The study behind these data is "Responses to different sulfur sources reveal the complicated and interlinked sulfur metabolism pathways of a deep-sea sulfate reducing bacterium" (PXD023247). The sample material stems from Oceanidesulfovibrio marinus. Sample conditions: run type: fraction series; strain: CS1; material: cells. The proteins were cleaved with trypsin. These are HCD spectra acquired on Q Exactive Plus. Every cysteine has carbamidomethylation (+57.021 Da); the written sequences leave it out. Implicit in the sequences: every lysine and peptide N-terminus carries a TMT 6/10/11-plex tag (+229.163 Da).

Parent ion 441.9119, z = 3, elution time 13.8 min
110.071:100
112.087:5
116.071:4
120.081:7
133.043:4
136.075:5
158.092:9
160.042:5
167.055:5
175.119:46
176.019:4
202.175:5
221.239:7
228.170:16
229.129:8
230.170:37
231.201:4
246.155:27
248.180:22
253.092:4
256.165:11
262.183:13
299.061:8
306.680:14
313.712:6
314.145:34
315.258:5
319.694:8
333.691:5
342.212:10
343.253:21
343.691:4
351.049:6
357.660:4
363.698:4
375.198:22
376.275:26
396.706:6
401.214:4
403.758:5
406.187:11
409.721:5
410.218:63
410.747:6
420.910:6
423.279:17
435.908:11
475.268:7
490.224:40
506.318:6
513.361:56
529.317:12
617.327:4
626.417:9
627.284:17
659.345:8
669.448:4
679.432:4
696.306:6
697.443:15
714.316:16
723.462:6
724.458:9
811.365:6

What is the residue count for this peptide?
10 amino acid residues.

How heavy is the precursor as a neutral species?
1322.714 Da, found by subtracting 1.00728 from the m/z and multiplying the difference by 3.

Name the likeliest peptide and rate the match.
IVAPSHDEAR
P(correct): 99%

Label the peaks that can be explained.
175.119 y1, 246.155 y2, 375.198 y3, 490.224 y4, 627.284 y5, 314.145 y5^2, 714.316 y6, 357.660 y6^2, 811.365 y7, 406.187 y7^2, 343.253 b1, 513.361 b3, 697.443 b5, 475.268 b7^2, 158.092 y1-NH3, 229.129 y2-NH3, 696.306 y6-H2O, 679.432 b5-H2O, 315.258 a1, 669.448 a5, 435.908 parent-H2O^3, 253.092 internal HD, 110.071 immonium H, 112.087 immonium R-NH3, 230.170 whole tag

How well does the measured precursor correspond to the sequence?
With a calculated m/z of 441.9121, the error comes to -0.5 ppm.

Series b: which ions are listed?
b1, b3, b5 and b7.

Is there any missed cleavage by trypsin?
No site was missed.

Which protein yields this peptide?
Heat-inducible transcription repressor HrcA (hrcA, A0A6P1ZB13), residues 126 to 135.